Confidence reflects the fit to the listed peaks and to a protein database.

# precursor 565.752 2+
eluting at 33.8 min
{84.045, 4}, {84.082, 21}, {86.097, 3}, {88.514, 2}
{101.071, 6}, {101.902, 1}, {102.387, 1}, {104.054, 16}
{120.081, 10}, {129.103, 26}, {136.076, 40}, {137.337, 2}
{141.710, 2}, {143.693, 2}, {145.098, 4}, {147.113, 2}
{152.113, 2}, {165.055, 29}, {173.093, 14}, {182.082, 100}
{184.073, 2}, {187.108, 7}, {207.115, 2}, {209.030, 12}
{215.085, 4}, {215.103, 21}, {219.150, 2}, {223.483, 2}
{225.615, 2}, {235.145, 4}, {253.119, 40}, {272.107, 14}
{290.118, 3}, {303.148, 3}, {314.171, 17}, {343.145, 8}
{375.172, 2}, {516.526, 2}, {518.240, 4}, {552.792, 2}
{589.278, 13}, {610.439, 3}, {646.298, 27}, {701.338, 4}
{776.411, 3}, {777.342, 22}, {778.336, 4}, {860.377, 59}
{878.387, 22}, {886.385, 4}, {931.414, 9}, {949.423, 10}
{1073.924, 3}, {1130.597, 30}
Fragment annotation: 84.045 -> imm. Q-NH3 | 84.082 -> imm. K-NH3 | 101.071 -> imm. Q | 104.054 -> imm. M | 136.076 -> imm. Y | 145.098 -> int. TA-CO | 173.093 -> int. TA | 182.082 -> y1 | 215.085 -> b2-NH3 | 253.119 -> y2 | 272.107 -> int. GMT-H2O | 290.118 -> int. GMT | 303.148 -> b3 | 518.240 -> b5 | 589.278 -> b6 | 646.298 -> b7 | 777.342 -> b8 | 860.377 -> b9-H2O | 878.387 -> b9 | 931.414 -> b10-H2O | 949.423 -> b10
Top hit: KCASQAGMTAY
How sure: almost certain
Close rivals: none found
Monoisotopic mass: 1129.4896 Da
Explained intensity: 67%

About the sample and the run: In terms of species, the sample is from Homo sapiens. Tumor homogenized in CHAPS lysis buffer; MHC class I peptides immunoprecipitated with W6/32 antibody beads, dried; nano-LC C18 56-min gradient on Q Exactive HF, data-dependent top-20 MS/MS. The sample: material: ovarian tumor tissue; clinical group: high-grade serous ovarian carcinoma; extract: MHC class I immunoprecipitated peptides (W6/32). Prep note: protease digestion skipped. Acquisition instrument: Q Exactive HF.